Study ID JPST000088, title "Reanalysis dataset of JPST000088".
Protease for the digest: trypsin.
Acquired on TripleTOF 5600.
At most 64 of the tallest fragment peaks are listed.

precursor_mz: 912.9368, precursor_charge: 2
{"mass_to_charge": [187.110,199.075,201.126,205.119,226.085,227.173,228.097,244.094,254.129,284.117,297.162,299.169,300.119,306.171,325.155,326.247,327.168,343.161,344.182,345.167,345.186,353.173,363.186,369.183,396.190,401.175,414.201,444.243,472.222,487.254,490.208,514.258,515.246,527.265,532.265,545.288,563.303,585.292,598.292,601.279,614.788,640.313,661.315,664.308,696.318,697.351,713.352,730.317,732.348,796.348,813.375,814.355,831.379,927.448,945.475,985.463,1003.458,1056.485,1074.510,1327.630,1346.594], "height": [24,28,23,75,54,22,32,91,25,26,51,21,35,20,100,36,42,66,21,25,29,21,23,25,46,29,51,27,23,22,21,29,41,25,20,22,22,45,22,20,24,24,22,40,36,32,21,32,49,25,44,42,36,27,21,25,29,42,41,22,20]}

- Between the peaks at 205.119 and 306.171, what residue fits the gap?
  gap=101.052; residue=threonine (T); residue mass=101.048

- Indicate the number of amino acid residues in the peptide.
  Peptide length = 18 residues.

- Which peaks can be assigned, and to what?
  187.110 is y2-H2O, 201.126 is int(TV), 205.119 is y2, 226.085 is b2-H2O, 244.094 is b2, 306.171 is y3, 325.155 is b3-H2O, 343.161 is b3, 344.182 is int(TLE), 363.186 is y4, 396.190 is b4-H2O, 414.201 is b4, 444.243 is y5-H2O, 487.254 is a5, 515.246 is b5, 545.288 is y6-H2O, 563.303 is y6, 598.292 is b6-H2O, 814.355 is b8-H2O, 927.448 is b9-H2O, 1056.485 is b10-H2O, 1074.510 is b10, 1346.594 is b13-NH3

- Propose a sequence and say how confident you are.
  ENVATTDTLESTTVGTSV, almost certain

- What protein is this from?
  Lysine--tRNA ligase (KARS1, Q15046), residues 580 to 597.